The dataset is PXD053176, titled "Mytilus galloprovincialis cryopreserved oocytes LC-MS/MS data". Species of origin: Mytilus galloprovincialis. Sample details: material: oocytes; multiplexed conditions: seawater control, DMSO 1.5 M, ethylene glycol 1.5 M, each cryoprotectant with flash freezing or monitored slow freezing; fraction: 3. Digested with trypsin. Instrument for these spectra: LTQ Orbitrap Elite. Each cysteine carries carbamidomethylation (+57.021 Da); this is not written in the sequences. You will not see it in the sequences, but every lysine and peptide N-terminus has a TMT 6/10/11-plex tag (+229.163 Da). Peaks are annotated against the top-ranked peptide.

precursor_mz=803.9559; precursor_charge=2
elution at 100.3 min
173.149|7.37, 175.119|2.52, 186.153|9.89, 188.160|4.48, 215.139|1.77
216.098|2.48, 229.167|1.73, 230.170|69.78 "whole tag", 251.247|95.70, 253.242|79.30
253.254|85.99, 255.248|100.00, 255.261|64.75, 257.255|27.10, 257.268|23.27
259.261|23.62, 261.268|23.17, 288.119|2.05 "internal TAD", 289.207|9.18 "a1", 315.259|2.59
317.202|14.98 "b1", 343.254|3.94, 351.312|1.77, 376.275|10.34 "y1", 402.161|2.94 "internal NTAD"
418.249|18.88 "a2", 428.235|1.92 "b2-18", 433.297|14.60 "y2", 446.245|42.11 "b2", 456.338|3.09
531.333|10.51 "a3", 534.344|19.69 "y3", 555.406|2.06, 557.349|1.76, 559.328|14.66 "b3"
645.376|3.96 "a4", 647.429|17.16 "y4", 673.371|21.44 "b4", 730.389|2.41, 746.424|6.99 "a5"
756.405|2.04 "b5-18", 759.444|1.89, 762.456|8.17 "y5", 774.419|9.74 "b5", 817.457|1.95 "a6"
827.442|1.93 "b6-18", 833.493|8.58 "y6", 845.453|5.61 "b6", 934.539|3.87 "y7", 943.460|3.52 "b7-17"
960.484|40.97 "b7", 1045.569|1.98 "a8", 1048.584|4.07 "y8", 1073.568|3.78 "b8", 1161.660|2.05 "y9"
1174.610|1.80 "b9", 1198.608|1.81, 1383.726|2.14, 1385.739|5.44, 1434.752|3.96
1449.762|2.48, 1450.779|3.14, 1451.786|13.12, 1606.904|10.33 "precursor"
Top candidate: SELNTADITGK
Chance of being right: 0.99
Elemental formula: C63[13C]8H121N15[15N]2O24; Theoretical neutral mass: 1605.8979 Da; Precursor error: -0.4 ppm; Matched intensity: 39%; Bonds covered: 10 of 10; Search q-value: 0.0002; Organism: Mytilus galloprovincialis